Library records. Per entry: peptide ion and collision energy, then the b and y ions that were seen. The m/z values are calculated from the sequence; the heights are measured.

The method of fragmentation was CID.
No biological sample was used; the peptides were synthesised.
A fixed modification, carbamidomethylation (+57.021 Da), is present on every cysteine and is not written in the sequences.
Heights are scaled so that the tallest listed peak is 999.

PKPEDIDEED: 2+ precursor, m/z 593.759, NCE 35
226.155 170 b2
263.087 100 y2
392.130 50 y3
398.198 160 b7++
452.250 80 b4
462.719 80 b8++
507.157 160 y4
527.240 999 b9++
545.233 30 y9++
567.277 170 b5
620.241 100 y5
680.361 599 b6
735.268 30 y6
795.388 290 b7
924.431 370 b8
961.363 480 y8
1053.474 110 b9
1089.458 30 y9

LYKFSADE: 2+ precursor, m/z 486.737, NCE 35
148.060 50 y1
263.087 130 y2
277.155 250 b2
334.124 40 y3
405.250 70 b3
413.211 130 b7++
421.157 60 y4
430.195 20 y7++
552.318 40 b4
568.225 190 y5
639.350 60 b5
696.320 999 y6
710.387 140 b6
825.414 210 b7
859.383 160 y7

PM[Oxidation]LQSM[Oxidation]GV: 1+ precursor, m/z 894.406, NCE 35
322.143 90 y3
358.180 160 b3
409.175 190 y4
486.238 999 b4
537.234 190 y5
573.270 230 b5
650.318 599 y6
720.305 410 b6
777.327 270 b7
797.353 150 y7

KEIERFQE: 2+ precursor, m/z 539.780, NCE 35
258.145 150 b2
276.119 80 y2
328.690 30 b5++
354.669 80 y5++
371.229 90 b3
402.224 20 b6++
411.211 70 y6++
423.187 30 y3
466.253 460 b7++
475.733 370 y7++
500.271 130 b4
579.289 250 y4
656.373 100 b5
708.331 300 y5
803.441 130 b6
821.415 949 y6
931.500 50 b7
950.458 999 y7

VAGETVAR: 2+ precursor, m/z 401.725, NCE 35
171.113 329 b2
175.119 276 y1
228.134 39 b3
246.156 53 y2
288.161 66 y5++
345.224 79 y3
352.190 39 y7++
357.177 131 b4
446.272 237 y4
458.225 39 b5
557.293 26 b6
575.315 66 y5
628.330 26 b7
632.336 999 y6
703.373 145 y7

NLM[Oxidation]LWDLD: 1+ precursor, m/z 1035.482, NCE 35
375.170 40 b3
488.254 90 b4
548.235 10 y4
661.319 60 y5
674.333 300 b5
789.360 549 b6
808.355 50 y6
902.444 999 b7
921.439 20 y7

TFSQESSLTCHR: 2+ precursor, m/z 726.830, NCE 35
249.123 50 b2
312.178 80 y2
336.155 20 b3
387.190 10 y6++
464.214 30 b4
472.209 200 y3
495.227 649 y8++
559.256 80 y9++
573.256 450 y4
593.257 220 b5
602.772 999 y10++
639.775 500 b11++
676.307 130 y11++
680.289 170 b6
686.340 210 y5
767.321 20 b7
773.372 330 y6
860.404 639 y7
880.405 40 b8
981.452 20 b9
989.447 390 y8
1117.505 90 y9
1141.483 20 b10
1204.537 240 y10
1278.542 90 b11

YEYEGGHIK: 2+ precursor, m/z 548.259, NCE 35
260.197 20 y2
293.113 430 b2
402.206 100 y7++
418.664 10 b7++
454.277 30 y4
456.177 60 b3
466.727 40 y8++
511.299 220 y5
585.219 40 b4
640.341 180 y6
803.405 999 y7
836.321 60 b7
932.447 50 y8
949.405 60 b8

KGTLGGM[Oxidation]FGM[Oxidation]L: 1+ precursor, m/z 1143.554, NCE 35
661.334 30 b7
744.305 60 y7
808.402 40 b8
857.390 30 y8
865.424 30 b9
958.437 20 y9
1012.459 70 b10
1015.459 999 y10

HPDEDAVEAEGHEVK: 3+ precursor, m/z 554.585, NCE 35
235.119 100 b2
246.181 130 y2
285.156 30 y5++
297.611 10 b5++
333.130 20 b6++
350.146 30 b3
375.224 30 y3
382.664 60 b7++
385.196 110 y7++
447.185 80 b8++
449.717 90 y8++
479.188 30 b4
482.704 40 b9++
499.251 40 y9++
512.283 60 y4
534.770 80 y10++
547.225 20 b10++
569.304 220 y5
592.283 10 y11++
594.215 50 b5
644.265 60 b12++
656.804 40 y12++
665.253 340 b6
698.347 210 y6
708.787 410 b13++
714.318 190 y13++
758.321 200 b14++
762.844 999 y14++
764.321 350 b7
769.384 260 y7
893.364 120 b8
898.427 200 y8
964.401 30 b9
997.495 20 y9
1093.443 10 b10
1150.465 10 b11

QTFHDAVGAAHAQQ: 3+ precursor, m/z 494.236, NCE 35
147.076 60 y1
257.624 20 b4++
275.135 10 y2
313.156 20 y6++
315.138 20 b5++
341.667 220 y7++
346.172 20 y3
350.656 70 b6++
377.182 150 b3
391.201 330 y8++
400.190 190 b7++
426.720 20 y9++
428.701 50 b8++
464.220 90 b9++
483.231 460 y4
484.233 50 y10++
554.268 90 y5
568.268 30 b11++
603.786 50 b12++
625.305 60 y6
626.297 70 y12++
667.815 999 b13++
676.821 330 y13++
682.327 410 y7
700.305 60 b6
781.395 60 y8
799.373 60 b7
852.432 10 y9

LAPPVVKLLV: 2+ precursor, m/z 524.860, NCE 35
432.799 999 y8++
466.321 50 b9++
468.318 10 y9++
577.371 10 b6
767.539 10 y7
864.592 20 y8

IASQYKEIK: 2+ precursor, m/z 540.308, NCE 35
185.128 100 b2
260.197 669 y2
272.160 30 b3
389.239 70 y3
400.219 20 b4
404.732 20 y6++
448.248 989 y7++
483.766 609 y8++
517.334 100 y4
563.282 40 b5
680.398 240 y5
691.377 60 b6
808.456 90 y6
820.420 999 b7
895.488 559 y7
933.504 280 b8
966.525 90 y8

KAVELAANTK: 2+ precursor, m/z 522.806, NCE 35
200.139 60 b2
248.160 50 y2
271.171 10 b5++
299.208 60 b3
342.208 10 b7++
362.203 70 y3
373.706 40 y7++
399.229 20 b8++
423.240 10 y8++
428.250 60 b4
433.241 140 y4
449.753 50 b9++
458.759 60 y9++
504.278 350 y5
541.334 90 b5
612.372 90 b6
617.362 360 y6
683.409 90 b7
746.404 500 y7
797.452 80 b8
845.473 659 y8
898.499 160 b9
916.510 999 y9